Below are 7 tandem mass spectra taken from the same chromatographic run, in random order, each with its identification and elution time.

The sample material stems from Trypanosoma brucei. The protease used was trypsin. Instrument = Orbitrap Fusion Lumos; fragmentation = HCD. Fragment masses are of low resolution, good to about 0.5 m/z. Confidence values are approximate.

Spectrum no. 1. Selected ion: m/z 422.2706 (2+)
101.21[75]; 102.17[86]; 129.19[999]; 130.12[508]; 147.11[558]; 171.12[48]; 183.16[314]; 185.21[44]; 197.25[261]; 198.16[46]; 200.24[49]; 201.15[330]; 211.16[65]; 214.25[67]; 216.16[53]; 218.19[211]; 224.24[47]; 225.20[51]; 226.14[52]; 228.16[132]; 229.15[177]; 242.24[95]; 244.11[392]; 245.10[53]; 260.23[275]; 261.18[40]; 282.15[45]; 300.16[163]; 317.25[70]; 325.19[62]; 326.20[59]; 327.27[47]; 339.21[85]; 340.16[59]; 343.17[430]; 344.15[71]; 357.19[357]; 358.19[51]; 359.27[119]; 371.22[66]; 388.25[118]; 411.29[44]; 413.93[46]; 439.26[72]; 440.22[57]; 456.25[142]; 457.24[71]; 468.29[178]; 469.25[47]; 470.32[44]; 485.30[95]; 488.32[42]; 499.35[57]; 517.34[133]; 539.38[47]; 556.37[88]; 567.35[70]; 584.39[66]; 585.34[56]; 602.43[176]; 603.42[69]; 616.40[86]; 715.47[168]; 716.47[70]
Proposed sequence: KINEVLK
Probability correct: 90%
Identified fragments:
129.19 y1-H2O
147.11 y1
260.23 y2
468.29 b4-NH3
602.43 y5
715.47 y6
359.27 y3
242.24 b2
485.30 b4
556.37 a5
339.21 b3-NH3
101.21 a1
567.35 b5-NH3
716.47 y6 isotope
603.42 y5 isotope
214.25 a2
225.20 b2-NH3
224.24 b2-H2O
469.25 b4-NH3 isotope
488.32 y4
RT (min): 25.5

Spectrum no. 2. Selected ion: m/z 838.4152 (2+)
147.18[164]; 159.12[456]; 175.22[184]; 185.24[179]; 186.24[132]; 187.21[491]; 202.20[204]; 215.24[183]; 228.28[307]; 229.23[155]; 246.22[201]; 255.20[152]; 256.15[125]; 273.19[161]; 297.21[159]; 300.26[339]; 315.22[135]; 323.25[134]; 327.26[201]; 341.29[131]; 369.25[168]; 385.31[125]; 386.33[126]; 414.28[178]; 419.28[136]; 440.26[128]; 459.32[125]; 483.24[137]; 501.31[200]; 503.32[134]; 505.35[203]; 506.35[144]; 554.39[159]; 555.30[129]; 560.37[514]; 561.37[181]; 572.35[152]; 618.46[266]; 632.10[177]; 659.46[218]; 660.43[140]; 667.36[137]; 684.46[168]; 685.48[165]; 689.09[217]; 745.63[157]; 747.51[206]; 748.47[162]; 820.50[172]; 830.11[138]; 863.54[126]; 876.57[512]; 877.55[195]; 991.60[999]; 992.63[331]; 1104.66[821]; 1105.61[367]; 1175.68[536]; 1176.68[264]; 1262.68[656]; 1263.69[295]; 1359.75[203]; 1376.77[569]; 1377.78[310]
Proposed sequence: DALNSAIDEELSRDK
Probability correct: 99%
Identified fragments:
991.60 y8
1104.66 y9
1262.68 y11
1376.77 y12
1175.68 y10
876.57 y7
187.21 b2
159.12 a2
1105.61 y9 isotope
300.26 b3
992.63 y8 isotope
1377.78 y12 isotope
1263.69 y11 isotope
618.46 y5
1176.68 y10 isotope
689.09 y12^2
747.51 y6
1359.75 y12-NH3
505.35 y4
501.31 b5
877.55 y7 isotope
414.28 b4
632.10 y11^2
147.18 y1
554.39 b6-H2O
745.63 y13^2
572.35 b6
667.36 b7-H2O
483.24 b5-H2O
386.33 a4
RT (min): 48.8

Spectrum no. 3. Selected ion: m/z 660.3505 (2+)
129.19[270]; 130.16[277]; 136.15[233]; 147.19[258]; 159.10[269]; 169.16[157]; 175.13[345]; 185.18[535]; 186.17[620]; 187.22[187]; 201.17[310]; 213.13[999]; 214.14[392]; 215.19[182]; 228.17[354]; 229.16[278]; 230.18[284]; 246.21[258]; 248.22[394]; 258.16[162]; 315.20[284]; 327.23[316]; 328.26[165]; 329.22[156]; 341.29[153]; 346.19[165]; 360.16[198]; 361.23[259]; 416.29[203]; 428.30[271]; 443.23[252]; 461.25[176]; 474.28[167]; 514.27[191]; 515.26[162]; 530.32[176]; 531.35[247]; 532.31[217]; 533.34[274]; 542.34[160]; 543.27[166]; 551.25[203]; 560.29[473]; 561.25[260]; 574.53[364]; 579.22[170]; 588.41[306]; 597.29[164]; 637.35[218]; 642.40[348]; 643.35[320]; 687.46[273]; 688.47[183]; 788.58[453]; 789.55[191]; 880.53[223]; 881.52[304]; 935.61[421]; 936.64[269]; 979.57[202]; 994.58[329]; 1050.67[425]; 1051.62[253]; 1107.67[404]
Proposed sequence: GDPDFTVNIITK
Probability correct: 99%
Identified fragments:
788.58 y7
1050.67 y9
935.61 y8
248.22 y2
574.53 y10^2
588.41 y5
230.18 y2-H2O
130.16 y1-NH3
687.46 y6
129.19 y1-H2O
936.64 y8 isotope
361.23 y3
147.19 y1
1051.62 y9 isotope
789.55 y7 isotope
514.27 b5-H2O
474.28 y4
RT (min): 52.0

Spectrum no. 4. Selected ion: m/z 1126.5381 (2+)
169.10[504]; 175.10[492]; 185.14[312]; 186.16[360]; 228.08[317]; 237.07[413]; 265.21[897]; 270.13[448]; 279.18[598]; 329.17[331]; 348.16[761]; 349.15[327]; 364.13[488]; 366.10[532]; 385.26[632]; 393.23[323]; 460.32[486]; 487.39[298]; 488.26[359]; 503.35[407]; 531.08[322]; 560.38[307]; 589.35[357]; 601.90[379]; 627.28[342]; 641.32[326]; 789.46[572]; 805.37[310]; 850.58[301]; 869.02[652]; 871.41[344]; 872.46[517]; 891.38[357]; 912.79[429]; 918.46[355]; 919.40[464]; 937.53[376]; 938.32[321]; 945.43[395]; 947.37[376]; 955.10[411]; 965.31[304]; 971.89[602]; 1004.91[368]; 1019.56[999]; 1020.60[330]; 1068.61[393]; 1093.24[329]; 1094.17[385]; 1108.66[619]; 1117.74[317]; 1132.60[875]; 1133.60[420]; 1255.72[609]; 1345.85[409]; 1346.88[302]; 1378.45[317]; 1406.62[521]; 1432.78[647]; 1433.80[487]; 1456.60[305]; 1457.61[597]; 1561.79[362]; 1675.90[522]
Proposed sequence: C[+57.0215]APTFNESNVLTETNASAAVR
Probability correct: 99%
Identified fragments:
1019.56 y10
1132.60 y11
1432.78 y14
789.46 y8
1675.90 y16
175.10 y1
1433.80 y14 isotope
1133.60 y11 isotope
1345.85 y13
503.35 y5
1561.79 y15
918.46 y9
329.17 b3
1020.60 y10 isotope
1117.74 precursor-H2O^2
1346.88 y13 isotope
RT (min): 49.2

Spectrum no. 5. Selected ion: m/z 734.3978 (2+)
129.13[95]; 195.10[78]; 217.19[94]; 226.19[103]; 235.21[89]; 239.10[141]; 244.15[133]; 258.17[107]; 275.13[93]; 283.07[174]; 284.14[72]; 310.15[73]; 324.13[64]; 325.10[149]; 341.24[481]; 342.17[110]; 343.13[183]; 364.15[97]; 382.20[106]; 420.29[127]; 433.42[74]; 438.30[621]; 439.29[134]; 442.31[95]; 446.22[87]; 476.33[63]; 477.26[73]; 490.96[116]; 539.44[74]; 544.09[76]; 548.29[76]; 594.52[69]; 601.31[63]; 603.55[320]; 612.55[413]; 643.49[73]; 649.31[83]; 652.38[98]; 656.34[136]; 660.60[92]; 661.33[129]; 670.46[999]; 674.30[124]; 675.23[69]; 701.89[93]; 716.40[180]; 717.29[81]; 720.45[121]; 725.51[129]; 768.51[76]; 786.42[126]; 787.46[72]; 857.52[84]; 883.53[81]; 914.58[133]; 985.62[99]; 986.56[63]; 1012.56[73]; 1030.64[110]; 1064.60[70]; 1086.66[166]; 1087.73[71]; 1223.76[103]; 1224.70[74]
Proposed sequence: FPHTAGHGPKPPPK
Probability correct: 99%
Identified fragments:
438.30 y4
341.24 y3
612.55 y12^2
603.55 y12-H2O^2
1086.66 y11
439.29 y4 isotope
244.15 y2
914.58 y9
661.33 b13^2 or y13^2
725.51 precursor-H2O^2
420.29 y4-H2O
720.45 y7
1030.64 b10
382.20 b3
226.19 y2-H2O
1223.76 y12
985.62 y10
364.15 b3-H2O
129.13 y1-H2O
217.19 a2
857.52 y8
544.09 y11^2
548.29 y5-H2O
1224.70 b12
1012.56 b10-H2O
1087.73 y11 isotope
324.13 y3-NH3
986.56 y10 isotope
RT (min): 21.2

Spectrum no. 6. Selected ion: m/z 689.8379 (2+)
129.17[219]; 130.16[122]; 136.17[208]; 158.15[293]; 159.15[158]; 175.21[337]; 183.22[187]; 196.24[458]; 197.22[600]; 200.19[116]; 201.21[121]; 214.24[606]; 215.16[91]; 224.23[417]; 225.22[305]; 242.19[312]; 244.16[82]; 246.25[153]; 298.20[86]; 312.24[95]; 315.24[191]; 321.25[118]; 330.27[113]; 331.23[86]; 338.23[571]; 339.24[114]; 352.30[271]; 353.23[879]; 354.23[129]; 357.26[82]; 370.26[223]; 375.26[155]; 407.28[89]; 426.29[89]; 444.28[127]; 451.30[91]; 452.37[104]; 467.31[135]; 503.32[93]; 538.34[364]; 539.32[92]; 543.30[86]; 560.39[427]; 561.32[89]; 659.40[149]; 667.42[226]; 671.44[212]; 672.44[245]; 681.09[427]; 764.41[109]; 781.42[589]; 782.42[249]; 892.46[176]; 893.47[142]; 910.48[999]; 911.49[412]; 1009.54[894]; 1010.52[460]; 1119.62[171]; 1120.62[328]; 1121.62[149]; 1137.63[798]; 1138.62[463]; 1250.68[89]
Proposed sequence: QLQVENEAEYR
Probability correct: 99%
Identified fragments:
910.48 y7
1009.54 y8
353.23 b3-NH3
1137.63 y9
214.24 a2
781.42 y6
338.23 y2
1138.62 y9 isotope
1010.52 y8 isotope
681.09 precursor-H2O^2
224.23 b2-H2O
911.49 y7 isotope
538.34 y4
175.21 y1
242.19 b2
158.15 y1-NH3
352.30 b3-H2O
782.42 y6 isotope
667.42 y5
370.26 b3
136.17 Imm-Y
892.46 y7-H2O
1119.62 y9-H2O
467.31 y3
354.23 b3-NH3 isotope
321.25 y2-NH3
764.41 y6-NH3
452.37 b4-NH3
539.32 y4 isotope
451.30 b4-H2O
1250.68 y10
RT (min): 32.6

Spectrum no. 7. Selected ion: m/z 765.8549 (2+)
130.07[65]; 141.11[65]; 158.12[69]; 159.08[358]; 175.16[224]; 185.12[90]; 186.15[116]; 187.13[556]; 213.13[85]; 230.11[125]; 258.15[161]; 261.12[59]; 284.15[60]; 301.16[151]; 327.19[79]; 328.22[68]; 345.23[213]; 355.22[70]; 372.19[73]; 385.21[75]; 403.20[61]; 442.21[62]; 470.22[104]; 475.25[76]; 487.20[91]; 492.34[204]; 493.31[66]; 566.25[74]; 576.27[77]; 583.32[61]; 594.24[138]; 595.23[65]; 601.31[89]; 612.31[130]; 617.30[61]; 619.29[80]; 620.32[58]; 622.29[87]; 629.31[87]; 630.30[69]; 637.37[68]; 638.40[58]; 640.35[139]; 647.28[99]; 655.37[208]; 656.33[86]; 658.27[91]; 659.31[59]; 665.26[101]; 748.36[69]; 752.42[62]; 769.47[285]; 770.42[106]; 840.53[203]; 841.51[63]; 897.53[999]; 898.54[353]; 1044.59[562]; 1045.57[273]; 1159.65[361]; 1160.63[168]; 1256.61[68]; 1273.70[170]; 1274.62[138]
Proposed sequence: DAANDFGANYFGIR
Probability correct: 99%
Identified fragments:
897.53 y8
1044.59 y9
187.13 b2
1159.65 y10
159.08 a2
898.54 y8 isotope
769.47 y6
1045.57 y9 isotope
175.16 y1
345.23 y3
655.37 y5
492.34 y4
840.53 y7
1273.70 y11
1160.63 y10 isotope
258.15 b3
1274.62 y11 isotope
230.11 a3
770.42 y6 isotope
470.22 b5-NH3
487.20 b5
656.33 y5 isotope
327.19 y3-H2O
475.25 y4-NH3
372.19 b4
355.22 b4-NH3
158.12 y1-NH3
1256.61 y11-NH3
493.31 y4 isotope
841.51 y7 isotope
752.42 y6-NH3
617.30 b6-NH3
RT (min): 57.6